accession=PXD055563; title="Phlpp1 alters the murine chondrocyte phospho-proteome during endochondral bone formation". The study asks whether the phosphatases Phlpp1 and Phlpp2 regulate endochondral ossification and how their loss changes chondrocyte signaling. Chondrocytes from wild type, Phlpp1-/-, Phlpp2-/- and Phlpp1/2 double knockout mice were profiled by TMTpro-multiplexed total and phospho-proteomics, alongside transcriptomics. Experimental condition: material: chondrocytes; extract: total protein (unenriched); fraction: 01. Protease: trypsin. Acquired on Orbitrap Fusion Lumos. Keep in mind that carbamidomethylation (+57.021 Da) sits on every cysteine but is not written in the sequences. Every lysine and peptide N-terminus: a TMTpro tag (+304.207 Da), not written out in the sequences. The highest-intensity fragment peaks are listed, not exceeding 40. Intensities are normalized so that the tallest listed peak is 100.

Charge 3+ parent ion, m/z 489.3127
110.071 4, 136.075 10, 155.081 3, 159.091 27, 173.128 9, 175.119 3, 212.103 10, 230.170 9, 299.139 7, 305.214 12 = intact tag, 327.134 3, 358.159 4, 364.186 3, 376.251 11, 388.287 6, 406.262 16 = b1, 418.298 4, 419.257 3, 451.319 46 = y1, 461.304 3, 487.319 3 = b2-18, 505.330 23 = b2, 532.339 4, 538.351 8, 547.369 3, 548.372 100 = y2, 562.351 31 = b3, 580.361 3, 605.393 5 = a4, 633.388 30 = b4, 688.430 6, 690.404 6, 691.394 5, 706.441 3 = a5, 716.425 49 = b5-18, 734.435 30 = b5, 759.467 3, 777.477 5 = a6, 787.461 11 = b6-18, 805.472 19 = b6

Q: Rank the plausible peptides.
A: TVGATALPK, probability 0.99

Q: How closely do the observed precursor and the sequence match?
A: The calculated m/z comes out at 489.3126, for an error of +0.1 ppm.